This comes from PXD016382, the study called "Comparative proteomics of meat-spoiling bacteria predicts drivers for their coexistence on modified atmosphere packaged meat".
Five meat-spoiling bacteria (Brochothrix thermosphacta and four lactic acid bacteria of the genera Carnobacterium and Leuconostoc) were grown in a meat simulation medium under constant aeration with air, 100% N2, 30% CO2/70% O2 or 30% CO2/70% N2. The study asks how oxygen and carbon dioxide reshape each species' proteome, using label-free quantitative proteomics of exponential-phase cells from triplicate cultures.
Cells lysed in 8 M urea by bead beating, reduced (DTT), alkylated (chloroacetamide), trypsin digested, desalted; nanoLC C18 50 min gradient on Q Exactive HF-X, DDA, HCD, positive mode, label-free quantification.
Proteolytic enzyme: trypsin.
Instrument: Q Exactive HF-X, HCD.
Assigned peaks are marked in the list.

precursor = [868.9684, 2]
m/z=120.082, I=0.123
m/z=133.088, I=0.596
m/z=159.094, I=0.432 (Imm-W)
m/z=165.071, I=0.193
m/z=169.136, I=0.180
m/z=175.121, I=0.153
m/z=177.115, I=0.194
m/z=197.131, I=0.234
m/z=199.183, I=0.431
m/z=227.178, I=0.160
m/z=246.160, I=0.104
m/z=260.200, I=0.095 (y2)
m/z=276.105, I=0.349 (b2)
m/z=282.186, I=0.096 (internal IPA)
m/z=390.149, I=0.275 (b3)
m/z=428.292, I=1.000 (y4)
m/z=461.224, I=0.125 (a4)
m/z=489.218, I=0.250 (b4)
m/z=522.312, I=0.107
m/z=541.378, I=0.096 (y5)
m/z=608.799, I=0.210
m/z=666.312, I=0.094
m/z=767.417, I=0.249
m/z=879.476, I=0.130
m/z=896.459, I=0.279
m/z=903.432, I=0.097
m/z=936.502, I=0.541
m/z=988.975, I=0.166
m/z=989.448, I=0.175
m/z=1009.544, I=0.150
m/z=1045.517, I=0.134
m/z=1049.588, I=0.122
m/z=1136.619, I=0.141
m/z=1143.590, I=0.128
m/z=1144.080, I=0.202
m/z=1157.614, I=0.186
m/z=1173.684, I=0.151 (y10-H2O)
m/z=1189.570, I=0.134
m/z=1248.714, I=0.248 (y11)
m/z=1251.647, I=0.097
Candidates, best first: {"M[+15.9949]QNVGW[+15.9949]AYTLIPAIK": "very weak"}